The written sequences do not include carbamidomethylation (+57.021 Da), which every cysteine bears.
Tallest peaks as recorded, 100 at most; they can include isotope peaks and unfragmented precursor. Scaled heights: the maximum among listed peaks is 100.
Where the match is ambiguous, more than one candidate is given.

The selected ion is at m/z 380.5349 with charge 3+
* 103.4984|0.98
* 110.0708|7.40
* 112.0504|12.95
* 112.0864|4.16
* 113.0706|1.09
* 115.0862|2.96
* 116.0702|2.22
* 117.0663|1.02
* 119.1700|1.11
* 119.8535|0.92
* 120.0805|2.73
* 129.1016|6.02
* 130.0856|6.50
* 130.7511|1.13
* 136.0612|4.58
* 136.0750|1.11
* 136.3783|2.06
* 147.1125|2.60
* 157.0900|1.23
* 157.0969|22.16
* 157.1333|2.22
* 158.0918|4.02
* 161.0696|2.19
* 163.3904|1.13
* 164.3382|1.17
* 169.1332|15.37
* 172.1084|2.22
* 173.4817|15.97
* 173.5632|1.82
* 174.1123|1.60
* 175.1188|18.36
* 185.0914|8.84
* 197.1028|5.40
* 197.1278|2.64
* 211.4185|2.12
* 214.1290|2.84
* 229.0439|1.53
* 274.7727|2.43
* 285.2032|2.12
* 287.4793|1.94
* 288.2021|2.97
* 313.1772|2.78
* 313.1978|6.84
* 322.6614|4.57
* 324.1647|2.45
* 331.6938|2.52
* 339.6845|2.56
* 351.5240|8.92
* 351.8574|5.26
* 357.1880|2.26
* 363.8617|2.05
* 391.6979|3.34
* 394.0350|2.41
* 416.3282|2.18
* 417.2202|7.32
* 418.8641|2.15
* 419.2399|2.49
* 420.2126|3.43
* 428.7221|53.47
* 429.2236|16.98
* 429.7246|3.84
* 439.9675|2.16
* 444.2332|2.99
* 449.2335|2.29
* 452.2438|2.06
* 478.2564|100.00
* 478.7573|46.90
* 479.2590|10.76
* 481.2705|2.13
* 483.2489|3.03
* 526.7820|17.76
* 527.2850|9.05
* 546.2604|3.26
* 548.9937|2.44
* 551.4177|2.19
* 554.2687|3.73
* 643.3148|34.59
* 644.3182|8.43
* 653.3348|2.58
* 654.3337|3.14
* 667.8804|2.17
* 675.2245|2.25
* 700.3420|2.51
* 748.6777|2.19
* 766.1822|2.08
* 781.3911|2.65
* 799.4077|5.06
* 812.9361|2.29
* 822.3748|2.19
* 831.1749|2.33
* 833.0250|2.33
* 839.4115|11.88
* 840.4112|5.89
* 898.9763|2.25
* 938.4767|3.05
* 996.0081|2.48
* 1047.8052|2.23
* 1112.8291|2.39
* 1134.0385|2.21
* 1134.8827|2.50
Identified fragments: [(478.2564, "y8(2+)"), (428.7221, "y7(2+)"), (478.7573, "y8(2+) 13C"), (643.3148, "y5"), (157.0969, "a2"), (175.1188, "y1"), (526.7820, "y9(2+)"), (429.2236, "y7(2+) 13C"), (169.1332, "internal PV-CO"), (839.4115, "y7-NH3"), (479.2590, "y8(2+) 13C2"), (527.2850, "y9(2+) 13C"), (351.5240, "y9(3+)"), (185.0914, "b2"), (644.3182, "y5 13C"), (417.2202, "y3"), (313.1978, "internal VGR"), (840.4112, "y7-NH3 13C"), (351.8574, "y9(3+) 13C"), (112.0864, "immonium R-NH3"), (158.0918, "y1-NH3"), (429.7246, "y7(2+) 13C2"), (420.2126, "y7-NH3(2+)"), (391.6979, "y6-NH3(2+)"), (546.2604, "y4"), (938.4767, "y8-NH3"), (214.1290, "internal GR"), (197.1278, "internal PV")]
Suggested sequence: SPVGRPENQR
Match confidence: firm, 99%
Not ruled out: none in contention
PTMs: none | Theoretical neutral mass: 1138.5843 Da | Bonds covered: 7 of 9 | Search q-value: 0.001 | Precursor neutral mass: 1138.583 Da | Order not fixed by the main ion series: G4-R5, N8-Q9

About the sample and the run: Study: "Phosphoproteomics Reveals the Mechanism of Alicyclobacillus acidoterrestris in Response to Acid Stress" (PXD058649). Source organism: Alicyclobacillus acidoterrestris. The sample: material: cells; medium: AAM medium. Enzymatic digestion was performed using trypsin. Fragment spectra were generated by HCD and measured on Q Exactive HF.